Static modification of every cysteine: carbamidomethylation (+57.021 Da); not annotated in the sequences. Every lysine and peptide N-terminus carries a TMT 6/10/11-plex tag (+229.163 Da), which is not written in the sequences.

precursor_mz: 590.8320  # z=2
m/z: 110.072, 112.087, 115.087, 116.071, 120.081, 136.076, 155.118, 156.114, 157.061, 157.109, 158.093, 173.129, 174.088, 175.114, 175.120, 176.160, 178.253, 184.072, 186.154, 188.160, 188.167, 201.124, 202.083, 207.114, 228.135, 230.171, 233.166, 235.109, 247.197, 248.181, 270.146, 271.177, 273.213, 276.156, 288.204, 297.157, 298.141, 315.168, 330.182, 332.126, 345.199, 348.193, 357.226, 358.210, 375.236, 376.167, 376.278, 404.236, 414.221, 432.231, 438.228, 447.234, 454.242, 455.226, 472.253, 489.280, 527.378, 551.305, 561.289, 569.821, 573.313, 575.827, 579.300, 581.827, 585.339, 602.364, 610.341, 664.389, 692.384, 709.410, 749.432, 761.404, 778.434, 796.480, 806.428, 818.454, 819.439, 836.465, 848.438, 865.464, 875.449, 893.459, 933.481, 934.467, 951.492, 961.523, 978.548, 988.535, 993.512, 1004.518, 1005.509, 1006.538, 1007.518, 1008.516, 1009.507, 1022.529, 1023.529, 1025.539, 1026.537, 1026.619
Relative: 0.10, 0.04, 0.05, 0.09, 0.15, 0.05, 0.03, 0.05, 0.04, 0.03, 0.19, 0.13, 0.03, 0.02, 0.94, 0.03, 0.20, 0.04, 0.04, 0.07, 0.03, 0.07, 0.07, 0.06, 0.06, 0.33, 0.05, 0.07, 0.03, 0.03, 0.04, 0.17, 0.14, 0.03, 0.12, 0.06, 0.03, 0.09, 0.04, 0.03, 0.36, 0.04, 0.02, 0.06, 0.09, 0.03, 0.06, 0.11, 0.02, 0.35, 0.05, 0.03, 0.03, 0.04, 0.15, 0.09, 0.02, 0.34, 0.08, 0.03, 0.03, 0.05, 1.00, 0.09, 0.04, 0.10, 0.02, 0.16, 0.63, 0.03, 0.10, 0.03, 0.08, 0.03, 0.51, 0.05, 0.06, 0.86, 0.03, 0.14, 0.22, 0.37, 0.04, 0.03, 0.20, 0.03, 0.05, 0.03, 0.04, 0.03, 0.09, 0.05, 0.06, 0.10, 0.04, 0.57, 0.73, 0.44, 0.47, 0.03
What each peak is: y1 +R (175.12); y2 +L (288.20); y3 +S (375.24); y4 +N (489.28); y5 +I (602.36); y6 +F (749.43); y7 +S (836.47); b1 +D (345.20); b2 +S (432.23); b3 +F (579.30); b4 +I (692.38); b5 +N (806.43); b6 +S (893.46); b7 +L (1006.54); y1-H2O (157.11); y1-NH3 (158.09); y2-NH3 (271.18); y3-H2O (357.23); y3-NH3 (358.21); y4-NH3 (472.25); y5-NH3 (585.34); y7-H2O (818.45); y7-NH3 (819.44); b2-H2O (414.22); b3-H2O (561.29); b6-H2O (875.45); b7-H2O (988.54); a2 (404.24); a3 (551.31); a4 (664.39); a5 (778.43); a6 (865.46); a7 (978.55); precursor-H2O++ (581.83); internal SL-CO (173.13); internal NS-CO (174.09); internal NS-H2O (184.07); internal SL (201.12); internal NS (202.08); internal SF-CO (207.11); internal IN (228.14); internal SF (235.11); internal INS-H2O (297.16); internal INS (315.17); internal SFI-H2O (330.18); internal SFI (348.19); imm. R-NH3 (112.09); imm. F (120.08); intact tag (230.17)
Top hit: DSFINSLR (prob. 99%)
PTMs: only the fixed ones
Calculated mass: 1179.6451 Da
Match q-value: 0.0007
From protein: Periplasmic binding protein (Dhaf_3249, B8G1L5)
Order not shown by the fragments: none

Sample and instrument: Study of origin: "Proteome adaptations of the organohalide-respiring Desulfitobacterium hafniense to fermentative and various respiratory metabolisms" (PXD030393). Sample source (organism): Desulfitobacterium hafniense DCB-2. Cleaved with trypsin. Instrument and fragmentation method: Orbitrap Fusion Lumos, HCD.